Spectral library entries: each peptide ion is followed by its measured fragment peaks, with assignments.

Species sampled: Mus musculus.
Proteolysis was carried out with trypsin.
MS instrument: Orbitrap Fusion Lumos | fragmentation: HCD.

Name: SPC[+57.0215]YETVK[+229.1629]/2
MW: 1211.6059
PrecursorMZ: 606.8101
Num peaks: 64
133.04 51 imm. C(cam)
136.08 9 imm. Y
157.10 39 a2
161.04 2
167.08 4 b2-H2O
173.15 2
178.20 7
185.09 16 b2
202.12 2
205.10 3
213.09 2
230.10 16 int. PC[+57.0215]-CO
230.17 22 whole tag
233.09 3
236.10 13
251.09 2
254.11 17
258.09 28 int. PC[+57.0215]
265.12 2 int. YE-CO
279.08 8
293.11 4 int. YE
296.11 38 int. C[+57.0215]Y-CO
297.10 2
307.08 2
317.13 2 a3
324.10 9 int. C[+57.0215]Y
327.11 4 b3-H2O
330.15 4
345.12 35 b3
376.15 2 int. YET-H2O
376.28 94 y1
389.18 4
393.16 2
394.16 2 int. YET
399.17 2
417.18 4
421.15 8 int. PC[+57.0215]Y
453.14 9 int. C[+57.0215]YE
475.34 52 y2
480.19 5 a4
505.76 1 y6-H2O++
508.19 5 b4
522.20 2
532.37 4
536.18 4
550.20 6 int. PC[+57.0215]YE
554.19 2 int. C[+57.0215]YET
558.38 4 y3-H2O
563.30 5 y7++
576.37 1
576.39 97 y3
619.22 1 b5-H2O
633.23 3
637.23 2 b5
669.41 2
687.42 24 y4-H2O
705.44 100 y4
832.48 3
850.49 7 y5-H2O
868.50 83 y5
937.52 2
1010.52 7 y6-H2O
1011.50 4 y6-NH3
1028.53 47 y6
Certainty: 0.99

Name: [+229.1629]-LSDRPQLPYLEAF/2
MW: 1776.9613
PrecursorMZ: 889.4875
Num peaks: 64
120.08 25 imm. F
136.08 12 imm. Y
166.09 19 y1
175.12 15
178.20 45
230.17 100 whole tag
233.13 15
237.12 9 y2
243.13 9
261.12 18
315.26 10 a1
343.25 13 b1
365.24 12
374.21 12 int. LPY
376.28 36
393.23 36
433.30 25
463.77 12 b6++
478.32 10
506.31 48
520.31 12 b7++
545.31 29 b3
546.38 14
568.84 28 b8++
577.35 34
636.37 56
643.40 11
650.37 57 b9++
659.39 10
660.42 22
684.39 20 b4-NH3
690.44 14
692.91 36
706.91 41 b10++
757.43 30
759.49 8
771.43 70 b11++
805.47 32
806.95 14 b12++
815.95 11
872.58 12
909.50 34 b6-NH3
926.53 10 b6
977.51 23
994.59 9
1011.61 32 a7
1022.58 28 b7-NH3
1039.61 15 b7
1064.55 16
1177.63 8
1233.66 21 y10
1241.18 11
1271.73 29 a9
1299.73 22 b9
1384.81 18
1435.72 17 y12
1513.86 14 a11
1541.85 10 b11
1548.79 9
1609.78 11
1619.82 16
1620.83 27
1622.83 23
1623.84 37
Certainty: 0.99

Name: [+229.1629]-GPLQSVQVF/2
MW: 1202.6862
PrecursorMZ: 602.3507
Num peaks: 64
120.08 11 imm. F
136.08 3
153.07 1
159.11 9 int. SV-CO
166.09 14 y1
175.12 2
178.20 6
178.63 6
180.08 1
181.06 3
182.13 5
183.11 6
187.11 5 int. SV
192.63 2
198.09 10
200.14 8 int. VQ-CO
210.12 3
211.11 1
228.13 9 int. VQ
230.17 8 whole tag
235.17 7
249.17 2
252.13 1
257.68 2
265.15 8 y2
287.19 13 b1
301.15 2
313.20 11
315.17 3 int. QSV
321.16 1
333.71 2
334.20 1
339.20 2
347.71 37
356.71 6
374.73 2
375.20 5 y3-H2O
376.28 4
383.24 3
384.24 7 b2
397.24 2
447.31 1
469.33 15 a3
497.33 66 b3
514.36 9
597.39 12 a4
600.35 1
625.39 67 b4
668.43 2
677.38 2
682.41 3
684.42 20 a5
694.41 77 b5-H2O
695.40 3 b5-NH3
712.42 100 b5
765.48 4
774.42 1
783.49 29 a6
793.48 9 b6-H2O
811.49 45 b6
828.51 11
911.55 13 a7
922.52 1 b7-NH3
939.55 39 b7
Certainty: 0.99

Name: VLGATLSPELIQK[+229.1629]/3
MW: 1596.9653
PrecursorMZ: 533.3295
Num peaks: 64
120.08 7
136.08 9
178.20 14
178.21 5
185.09 5 int. SP
185.16 27 a2
187.14 4 int. TL-CO
197.13 4 int. TL-H2O
199.11 11 int. PE-CO
199.18 5
212.10 7 int. GAT-H2O
213.16 9 b2
215.14 7 int. TL
227.10 24 int. PE
230.11 8 int. GAT
230.17 38 whole tag
242.15 4 int. IQ
243.13 5 int. EL
243.67 9
244.16 7 y2-NH3++
270.18 7 b3
314.14 7 int. SPE
325.19 9
340.19 12 int. PEL
375.27 5
376.28 95 y1
424.26 4 b5-H2O
427.22 7 int. LSPE
430.25 14
442.27 4 b5
459.24 6
486.32 10 y2-H2O
487.31 36 y2-NH3
489.36 15
490.32 4
493.28 5
504.33 100 y2
511.29 4
531.36 8
543.33 31
572.32 9
572.40 4
576.36 4
600.39 12 y3-NH3
602.37 4
607.37 4
617.42 31 y3
619.36 4
619.41 4
624.37 6 b7-H2O
656.42 30
673.41 6
685.41 5
715.45 24
730.50 14 y4
752.40 4
755.49 5
756.49 7
814.45 7
826.48 4
956.60 10 y6
957.60 15
992.56 10
1044.63 5
Certainty: 0.99

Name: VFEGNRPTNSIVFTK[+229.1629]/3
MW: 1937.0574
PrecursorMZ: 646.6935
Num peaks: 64
120.08 75 imm. F
178.20 10
219.15 61 a2
230.17 24 whole tag
247.14 20 b2
249.12 5 int. FT
277.12 6 int. FE
328.17 3 int. GNR
376.28 51 y1
457.22 5 int. EGNR
477.32 78 y2
487.31 3
606.38 7 y3-H2O
624.39 100 y3
640.32 4
699.35 4
703.35 8 b6
705.45 4 y4-H2O
709.34 8
723.46 54 y4
727.35 8
769.36 5
781.95 5 y12++
782.45 21
812.44 5
828.40 8
837.96 7
838.38 17
846.47 9 y13++
846.97 35
856.39 17
911.50 3
920.50 16
941.48 9
969.48 3
970.48 5
975.46 3
985.45 5
986.45 6
1003.46 8
1015.50 6 b9
1016.50 7 b9 isotope
1069.54 4
1073.52 3
1074.53 23 a10
1075.54 31
1084.52 14 b10-H2O
1085.52 23
1102.53 31 b10
1103.53 38 b10 isotope
1117.55 3
1170.60 3
1171.59 4
1187.62 23 a11
1188.62 41
1215.61 9 b11
1216.61 18
1236.72 4
1286.69 6
1287.69 14
1315.68 6
1534.81 5
1535.80 5
1537.81 6
Certainty: 0.99